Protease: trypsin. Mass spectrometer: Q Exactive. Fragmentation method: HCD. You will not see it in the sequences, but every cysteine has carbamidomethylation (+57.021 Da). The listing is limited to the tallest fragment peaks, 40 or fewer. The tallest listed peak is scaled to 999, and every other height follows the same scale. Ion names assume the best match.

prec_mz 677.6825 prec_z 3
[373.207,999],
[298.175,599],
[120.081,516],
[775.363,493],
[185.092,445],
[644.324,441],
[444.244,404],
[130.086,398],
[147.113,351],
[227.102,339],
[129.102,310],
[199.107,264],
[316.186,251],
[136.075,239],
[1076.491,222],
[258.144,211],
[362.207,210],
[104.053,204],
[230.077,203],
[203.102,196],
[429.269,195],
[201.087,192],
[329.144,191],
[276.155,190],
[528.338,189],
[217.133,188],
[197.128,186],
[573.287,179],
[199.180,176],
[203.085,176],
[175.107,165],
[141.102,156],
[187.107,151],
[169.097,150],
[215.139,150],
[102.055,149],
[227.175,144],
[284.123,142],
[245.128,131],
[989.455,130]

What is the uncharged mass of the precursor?
The calculation (m/z − 1.00728) × 3 returns 2030.026 Da.

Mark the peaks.
* 147.113 = y1
* 276.155 = y2
* 373.207 = y3
* 187.107 = y3(2+)
* 444.244 = y4
* 573.287 = y5
* 644.324 = y6
* 775.363 = y7
* 989.455 = y9
* 1076.491 = y10
* 203.102 = b2
* 316.186 = b3
* 429.269 = b4
* 528.338 = b5
* 129.102 = y1-H2O
* 130.086 = y1-NH3
* 258.144 = y2-H2O
* 185.092 = b2-H2O
* 298.175 = b3-H2O
* 175.107 = a2
* 141.102 = internal AP-CO
* 169.097 = internal AP
* 197.128 = internal TL-H2O
* 199.107 = internal PE-CO
* 199.180 = internal LL-CO
* 201.087 = internal AE
* 203.085 = internal MA
* 215.139 = internal TL
* 227.102 = internal PE
* 227.175 = internal LL
* 230.077 = internal DN
* 329.144 = internal VDN
* 102.055 = imm(E)
* 104.053 = imm(M)

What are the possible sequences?
TTLLVVDNVSDVMAEAPEK (prob. 0.99)

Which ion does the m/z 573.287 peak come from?
The peak at m/z 573.287 is the ion y5, which here means the last 5 residues (EAPEK), charge 1+.

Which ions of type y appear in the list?
y1, y2, y3, y4, y5, y6, y7, y9 and y10.

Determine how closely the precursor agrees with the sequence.
Error in ppm: +0.7 (calculated m/z 677.6820).